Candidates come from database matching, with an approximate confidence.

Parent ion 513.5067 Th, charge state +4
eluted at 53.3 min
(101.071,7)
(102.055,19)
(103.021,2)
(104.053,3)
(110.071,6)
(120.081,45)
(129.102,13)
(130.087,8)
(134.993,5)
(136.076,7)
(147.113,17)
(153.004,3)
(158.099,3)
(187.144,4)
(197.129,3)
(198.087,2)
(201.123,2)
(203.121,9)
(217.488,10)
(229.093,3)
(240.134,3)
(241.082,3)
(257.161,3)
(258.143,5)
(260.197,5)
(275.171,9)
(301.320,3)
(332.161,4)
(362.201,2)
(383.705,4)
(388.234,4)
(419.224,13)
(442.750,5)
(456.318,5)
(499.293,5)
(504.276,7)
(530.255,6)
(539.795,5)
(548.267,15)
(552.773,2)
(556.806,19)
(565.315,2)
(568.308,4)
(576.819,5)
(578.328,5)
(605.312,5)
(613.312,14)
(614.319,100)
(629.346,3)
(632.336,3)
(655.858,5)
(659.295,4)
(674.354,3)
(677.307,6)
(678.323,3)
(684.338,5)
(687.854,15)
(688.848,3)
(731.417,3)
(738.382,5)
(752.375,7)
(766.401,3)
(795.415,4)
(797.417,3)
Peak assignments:
m/z 147.113: y1 +K
m/z 275.171: y2 +Q
m/z 362.201: y3 +S
m/z 419.224: y4 +G
m/z 548.267: y5 +E
m/z 677.307: y6 +E
m/z 442.750: b7^2
m/z 499.293: b8^2 +L
m/z 556.806: b9^2 +D
m/z 614.319: b10^2 +D
m/z 687.854: b11^2 +F
m/z 752.375: b12^2 +E
m/z 129.102: y1-H2O
m/z 130.087: y1-NH3
m/z 257.161: y2-H2O
m/z 258.143: y2-NH3
m/z 530.255: y5-H2O
m/z 659.295: y6-H2O
m/z 120.081: b2-NH3^2
m/z 605.312: b10-H2O^2
m/z 684.338: precursor^3
m/z 101.071: imm Q
m/z 102.055: imm E
Leading candidate: VRTRLEELDDFEEGSQK - secure, 99%
Modified residues: none; Formula: C86H139N25O33; Mass error: +0.5 ppm; Backbone bonds with an ion: 10 of 16; Protein: VPS35 endosomal protein-sorting factor-like (Vps35l, Q8BWQ6); Position in protein: 158-174; Organism: Mus musculus; Order not fixed by the main ion series: V1-E7

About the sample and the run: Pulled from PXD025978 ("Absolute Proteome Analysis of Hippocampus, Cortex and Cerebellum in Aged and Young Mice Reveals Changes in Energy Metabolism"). The sample was sourced from Mus musculus. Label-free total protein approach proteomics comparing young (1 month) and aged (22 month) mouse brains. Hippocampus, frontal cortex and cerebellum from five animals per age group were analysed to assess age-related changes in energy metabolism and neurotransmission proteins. Sample conditions: strain: C57BL/10J; extract: SDS lysate, MED FASP LysC and trypsin digest. Proteins were subjected to digestion with trypsin. Recorded with HCD fragmentation (instrument: Q Exactive HF).